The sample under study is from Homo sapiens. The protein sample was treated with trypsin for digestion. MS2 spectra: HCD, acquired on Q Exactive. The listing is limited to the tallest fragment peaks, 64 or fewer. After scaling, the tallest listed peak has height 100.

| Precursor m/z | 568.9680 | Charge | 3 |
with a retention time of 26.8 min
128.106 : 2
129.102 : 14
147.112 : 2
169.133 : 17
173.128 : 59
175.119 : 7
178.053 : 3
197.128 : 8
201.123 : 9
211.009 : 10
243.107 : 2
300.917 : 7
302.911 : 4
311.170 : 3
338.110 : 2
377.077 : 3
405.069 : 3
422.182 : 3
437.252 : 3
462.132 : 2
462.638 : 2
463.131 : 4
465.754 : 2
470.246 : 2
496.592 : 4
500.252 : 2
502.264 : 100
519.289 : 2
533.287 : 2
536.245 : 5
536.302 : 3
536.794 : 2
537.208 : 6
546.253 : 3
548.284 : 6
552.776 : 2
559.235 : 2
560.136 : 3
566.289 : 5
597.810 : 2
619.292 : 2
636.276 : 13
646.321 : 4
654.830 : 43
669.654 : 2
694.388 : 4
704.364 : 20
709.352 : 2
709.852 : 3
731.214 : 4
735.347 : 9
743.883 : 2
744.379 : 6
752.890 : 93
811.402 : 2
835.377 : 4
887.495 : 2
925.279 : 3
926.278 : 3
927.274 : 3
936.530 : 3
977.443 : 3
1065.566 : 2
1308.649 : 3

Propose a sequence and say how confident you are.
- SIPVNEENKKEYVR, probability 99%

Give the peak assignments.
- 502.264: y12+++
- 752.890: y12++
- 173.128: a2
- 654.830: y10++
- 704.364: y11++
- 169.133: PV-CO internal
- 201.123: b2
- 197.128: PV internal
- 175.119: y1
- 744.379: y12-NH3++
- 548.284: y4-H2O
- 566.289: y4
- 694.388: y5
- 646.321: y10-NH3++
- 936.530: y7
- 437.252: y3
- 1308.649: y10
- 311.170: PVN internal
- 533.287: y8++
- 1065.566: y8
- 597.810: y9++
- 743.883: y12-H2O++